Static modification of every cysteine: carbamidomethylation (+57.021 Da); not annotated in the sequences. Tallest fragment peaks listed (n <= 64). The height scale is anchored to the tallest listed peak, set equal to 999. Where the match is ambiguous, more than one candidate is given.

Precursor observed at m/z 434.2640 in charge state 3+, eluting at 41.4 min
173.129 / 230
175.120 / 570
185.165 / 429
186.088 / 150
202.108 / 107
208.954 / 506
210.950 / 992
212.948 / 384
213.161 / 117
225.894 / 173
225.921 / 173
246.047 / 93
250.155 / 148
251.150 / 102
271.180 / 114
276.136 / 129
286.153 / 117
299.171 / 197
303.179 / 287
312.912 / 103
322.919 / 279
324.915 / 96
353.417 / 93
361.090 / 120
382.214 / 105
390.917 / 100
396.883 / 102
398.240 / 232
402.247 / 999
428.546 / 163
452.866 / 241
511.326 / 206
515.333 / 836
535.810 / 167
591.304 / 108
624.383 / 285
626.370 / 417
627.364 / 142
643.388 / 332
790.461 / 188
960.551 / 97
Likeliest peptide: VIQGLFQIVQR - 0.99
PTMs: none
Molecular formula: C60H101N17O15
Intensity explained: 50%
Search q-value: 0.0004
Measured neutral mass: 1299.770 Da
Stretches of unproven order: V1-I2, Q3-G4
Ion assignments: 175.120 is y(1) | 185.165 is a(2) | 186.088 is int QG | 213.161 is b(2) | 276.136 is int FQ | 286.153 is y(2)-NH3 | 299.171 is int IQG | 303.179 is y(2) | 398.240 is b(4) | 402.247 is y(3) | 511.326 is b(5) | 515.333 is y(4) | 626.370 is y(5)-NH3 | 643.388 is y(5) | 790.461 is y(6)

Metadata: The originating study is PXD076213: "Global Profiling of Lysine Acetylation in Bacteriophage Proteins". Proteins were cut into peptides with trypsin. Instrument: Q Exactive HF, HCD.